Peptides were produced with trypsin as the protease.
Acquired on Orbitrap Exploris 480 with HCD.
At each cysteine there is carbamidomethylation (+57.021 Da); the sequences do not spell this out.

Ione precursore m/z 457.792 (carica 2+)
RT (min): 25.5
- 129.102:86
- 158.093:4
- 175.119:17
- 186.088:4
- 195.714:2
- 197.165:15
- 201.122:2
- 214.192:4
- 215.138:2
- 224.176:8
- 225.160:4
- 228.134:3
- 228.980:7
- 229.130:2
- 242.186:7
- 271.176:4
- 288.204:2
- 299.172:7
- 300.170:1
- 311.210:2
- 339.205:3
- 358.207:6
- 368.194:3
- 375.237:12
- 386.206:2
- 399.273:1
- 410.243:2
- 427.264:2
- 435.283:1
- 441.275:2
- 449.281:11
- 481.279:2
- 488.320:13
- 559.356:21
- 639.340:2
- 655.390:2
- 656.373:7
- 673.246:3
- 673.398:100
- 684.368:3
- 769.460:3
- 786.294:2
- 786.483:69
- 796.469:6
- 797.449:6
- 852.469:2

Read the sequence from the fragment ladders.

The 2+ precursor ion, m/z 457.792, has neutral mass 913.569 Da.

For the y series, read from the C-terminus and start from water plus a proton (19.018):
y1 175.119: +156.101 = R
y2 288.204: +113.085 = L/I
y3 375.237: +87.033 = S
y4 488.320: +113.083 = L/I
y5 559.356: +71.036 = A
y6 673.398: +114.042 = N
y7 786.483: +113.085 = L/I
Last y ion to whole peptide (MH+): 128.09 = K

With a proton (1.007) as the starting point, the b ladder from the N-terminus reads:
b2 242.186: +241.179 = tentatively K + L/I, order unknown
b4 427.264: +185.078 = tentatively A + N, or G + Q, order unknown

KLNAISLR, calculated mass 913.571 Da, is the peptide that was matched. Caveat: nothing in these steps tells L from I.

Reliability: high
Identified fragments: 158.09 (y_1-NH3), 175.12 (y_1), 186.09 (internal-NA), 201.12 (internal-IS), 214.19 (a_2), 224.18 (b_2-H2O), 225.16 (b_2-NH3), 228.13 (internal-LN), 242.19 (b_2), 271.18 (y_2-NH3), 288.20 (y_2), 299.17 (internal-LNA), 339.21 (b_3-NH3), 358.21 (y_3-NH3), 375.24 (y_3), 386.21 (internal-NAIS), 399.27 (a_4), 410.24 (b_4-NH3), 427.26 (b_4), 449.28 (parent-NH3++), 488.32 (y_4), 559.36 (y_5), 655.39 (y_6-H2O), 656.37 (y_6-NH3), 673.40 (y_6), 769.46 (y_7-NH3), 786.48 (y_7)